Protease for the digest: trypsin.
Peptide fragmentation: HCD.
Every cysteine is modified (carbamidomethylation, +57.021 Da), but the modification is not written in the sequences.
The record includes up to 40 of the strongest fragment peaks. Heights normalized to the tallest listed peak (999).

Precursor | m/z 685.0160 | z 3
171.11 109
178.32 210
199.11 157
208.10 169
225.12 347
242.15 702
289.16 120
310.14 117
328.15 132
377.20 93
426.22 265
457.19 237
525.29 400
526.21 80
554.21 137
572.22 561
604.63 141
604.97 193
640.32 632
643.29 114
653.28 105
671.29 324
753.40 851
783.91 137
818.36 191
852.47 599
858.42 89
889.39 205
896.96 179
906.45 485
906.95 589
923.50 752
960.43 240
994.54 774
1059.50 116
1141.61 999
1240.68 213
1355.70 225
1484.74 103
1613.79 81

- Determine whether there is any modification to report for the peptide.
  The answer is no.

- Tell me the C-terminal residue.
  R (arginine).

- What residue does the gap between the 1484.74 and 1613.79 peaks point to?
  Spacing 129.05 -> glutamate (E), residue mass 129.04.

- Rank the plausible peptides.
  LQPTEEDVFAAVIDVHNR
Probability correct: 0.99
Not ruled out: none in contention

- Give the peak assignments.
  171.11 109 AV internal
178.32 210 n/a
199.11 157 PT internal
208.10 169 n/a
225.12 347 b2-NH3
242.15 702 b2
289.16 120 y2
310.14 117 PTE-H2O internal
328.15 132 PTE internal
377.20 93 y6++
426.22 265 y3
457.19 237 PTEE internal
525.29 400 y4
526.21 80 n/a
554.21 137 n/a
572.22 561 PTEED internal
604.63 141 y16+++
604.97 193 y16+++ isotope
640.32 632 y5
643.29 114 n/a
653.28 105 n/a
671.29 324 PTEEDV internal
753.40 851 y6
783.91 137 n/a
818.36 191 n/a
852.47 599 y7
858.42 89 n/a
889.39 205 n/a
896.96 179 n/a
906.45 485 y16++
906.95 589 y16++ isotope
923.50 752 y8
960.43 240 n/a
994.54 774 y9
1059.50 116 b9
1141.61 999 y10
1240.68 213 y11
1355.70 225 y12
1484.74 103 y13
1613.79 81 y14